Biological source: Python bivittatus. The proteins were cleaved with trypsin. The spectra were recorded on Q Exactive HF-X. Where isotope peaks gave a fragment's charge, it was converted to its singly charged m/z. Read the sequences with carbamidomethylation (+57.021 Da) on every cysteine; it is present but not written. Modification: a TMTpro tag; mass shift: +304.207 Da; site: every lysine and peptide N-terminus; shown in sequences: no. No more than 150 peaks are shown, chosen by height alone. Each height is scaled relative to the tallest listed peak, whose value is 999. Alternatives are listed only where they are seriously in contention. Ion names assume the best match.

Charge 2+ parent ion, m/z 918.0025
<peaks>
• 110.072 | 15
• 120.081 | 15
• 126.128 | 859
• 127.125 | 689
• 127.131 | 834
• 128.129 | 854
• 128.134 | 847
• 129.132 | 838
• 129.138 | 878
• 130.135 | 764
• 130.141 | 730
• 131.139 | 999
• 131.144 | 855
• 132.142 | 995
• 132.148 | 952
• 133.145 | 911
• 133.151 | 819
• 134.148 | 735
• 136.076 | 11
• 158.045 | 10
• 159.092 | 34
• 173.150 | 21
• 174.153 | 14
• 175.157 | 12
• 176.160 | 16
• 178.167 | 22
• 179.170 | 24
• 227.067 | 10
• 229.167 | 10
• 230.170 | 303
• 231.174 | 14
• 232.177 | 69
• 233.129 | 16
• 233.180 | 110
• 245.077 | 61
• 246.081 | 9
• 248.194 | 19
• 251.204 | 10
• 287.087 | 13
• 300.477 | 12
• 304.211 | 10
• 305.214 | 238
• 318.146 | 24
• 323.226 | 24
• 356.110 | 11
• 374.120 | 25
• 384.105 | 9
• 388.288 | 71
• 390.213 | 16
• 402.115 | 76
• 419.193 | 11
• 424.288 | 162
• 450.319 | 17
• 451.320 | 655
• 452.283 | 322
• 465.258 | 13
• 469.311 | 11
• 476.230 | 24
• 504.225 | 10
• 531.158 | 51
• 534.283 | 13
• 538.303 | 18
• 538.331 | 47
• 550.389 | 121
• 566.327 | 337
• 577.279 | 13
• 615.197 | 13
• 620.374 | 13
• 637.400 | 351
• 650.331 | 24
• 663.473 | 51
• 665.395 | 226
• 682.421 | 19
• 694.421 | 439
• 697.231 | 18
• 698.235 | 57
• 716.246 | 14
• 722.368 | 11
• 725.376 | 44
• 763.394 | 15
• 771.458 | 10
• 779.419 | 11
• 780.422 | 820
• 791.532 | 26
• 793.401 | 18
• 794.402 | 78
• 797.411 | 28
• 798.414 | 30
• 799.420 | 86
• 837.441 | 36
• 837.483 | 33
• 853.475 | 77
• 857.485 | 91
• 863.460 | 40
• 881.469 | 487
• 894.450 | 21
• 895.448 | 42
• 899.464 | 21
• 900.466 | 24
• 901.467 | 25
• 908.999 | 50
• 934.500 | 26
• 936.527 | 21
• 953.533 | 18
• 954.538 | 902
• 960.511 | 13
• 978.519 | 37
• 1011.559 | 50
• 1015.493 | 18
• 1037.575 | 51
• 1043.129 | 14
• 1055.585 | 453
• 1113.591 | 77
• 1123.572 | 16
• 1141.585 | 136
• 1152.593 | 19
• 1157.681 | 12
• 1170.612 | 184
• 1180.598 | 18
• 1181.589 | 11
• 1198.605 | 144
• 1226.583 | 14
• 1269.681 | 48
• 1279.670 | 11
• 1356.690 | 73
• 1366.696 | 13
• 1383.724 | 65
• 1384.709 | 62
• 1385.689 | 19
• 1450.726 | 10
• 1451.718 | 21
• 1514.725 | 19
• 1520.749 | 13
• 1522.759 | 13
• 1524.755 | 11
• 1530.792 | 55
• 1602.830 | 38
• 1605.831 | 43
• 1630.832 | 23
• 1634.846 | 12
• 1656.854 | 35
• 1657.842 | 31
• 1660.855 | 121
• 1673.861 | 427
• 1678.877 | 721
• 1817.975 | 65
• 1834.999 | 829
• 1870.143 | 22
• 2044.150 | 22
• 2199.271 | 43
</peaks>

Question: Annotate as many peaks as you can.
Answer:
y1 451.320
y2 637.400
y3 694.421
y4 857.485
y5 954.538
y6 1055.585
y7 1170.612
y8 1269.681
y9 1383.724
b1 452.283
b2 566.327
b3 665.395
b4 780.422
b5 881.469
b6 978.519
b7 1141.585
b8 1198.605
y2-NH3 620.374
y6-H2O 1037.575
y7-H2O 1152.593
b4-NH3 763.394
b5-H2O 863.460
b6-H2O 960.511
b7-H2O 1123.572
b8-H2O 1180.598
a1 424.288
a2 538.331
a5 853.475
a7 1113.591
precursor-H2O 2+ 908.999
precursor 1834.999
internal PYG 318.146
internal TPYG 419.193
internal PYGW 504.225
F immonium 120.081
Y immonium 136.076
W immonium 159.092
whole tag 305.214
tag reporter 126.128
tag reporter 127.125
tag reporter 127.131
tag reporter 128.129
tag reporter 128.134
tag reporter 129.132
tag reporter 129.138
tag reporter 130.135
tag reporter 130.141
tag reporter 131.139
tag reporter 131.144
tag reporter 132.142
tag reporter 132.148
tag reporter 133.145
tag reporter 133.151
tag reporter 134.148

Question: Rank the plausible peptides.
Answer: FNVDTPYGWK 0.99

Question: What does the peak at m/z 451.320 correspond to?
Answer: The ion at m/z 451.320 is y1, corresponding to the last residue (K), charge 1+.

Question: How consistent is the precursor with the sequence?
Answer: theoretical_mz=918.0028; error=-0.3 ppm.